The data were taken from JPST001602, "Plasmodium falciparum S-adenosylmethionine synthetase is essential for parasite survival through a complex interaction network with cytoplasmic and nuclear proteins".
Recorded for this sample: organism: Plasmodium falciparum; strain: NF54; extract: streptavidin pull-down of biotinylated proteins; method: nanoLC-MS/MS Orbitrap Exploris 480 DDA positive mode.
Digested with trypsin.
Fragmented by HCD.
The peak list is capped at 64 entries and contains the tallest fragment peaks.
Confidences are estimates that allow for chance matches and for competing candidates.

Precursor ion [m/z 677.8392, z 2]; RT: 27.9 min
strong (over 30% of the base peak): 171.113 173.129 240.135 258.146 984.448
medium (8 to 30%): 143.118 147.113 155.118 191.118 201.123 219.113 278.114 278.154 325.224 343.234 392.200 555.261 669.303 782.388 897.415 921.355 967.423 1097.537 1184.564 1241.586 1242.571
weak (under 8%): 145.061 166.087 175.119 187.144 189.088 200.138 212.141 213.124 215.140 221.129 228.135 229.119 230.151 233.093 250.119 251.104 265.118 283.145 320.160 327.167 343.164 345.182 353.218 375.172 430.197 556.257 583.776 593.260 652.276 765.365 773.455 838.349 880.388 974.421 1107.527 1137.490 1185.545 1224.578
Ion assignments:
mz,ion
147.11,y1
278.15,y2
392.20,y3
555.26,y4
669.30,y5
782.39,y6
897.42,y7
984.45,y8
1097.54,y9
1184.56,y10
1241.59,y11
171.11,b2
258.15,b3
375.17,y3-NH3
652.28,y5-NH3
765.37,y6-NH3
880.39,y7-NH3
967.42,y8-NH3
583.78,y10-H2O^2
240.14,b3-H2O
353.22,b4-H2O
143.12,a2
230.15,a3
145.06,internal-GS
173.13,internal-SI-CO
200.14,internal-LN-CO
201.12,internal-SI
228.14,internal-LN
229.12,internal-DL
250.12,internal-NY-CO
278.11,internal-NY
343.16,internal-DLN
430.20,internal-SDLN
Call: LGSISDLNYNMK (confidence 99%)
Precursor error: +2.9 ppm; Share of listed intensity explained: 74%; Bonds covered: 11 of 11; Neutral mass: 1353.664 Da; Residues whose order the peaks leave open: none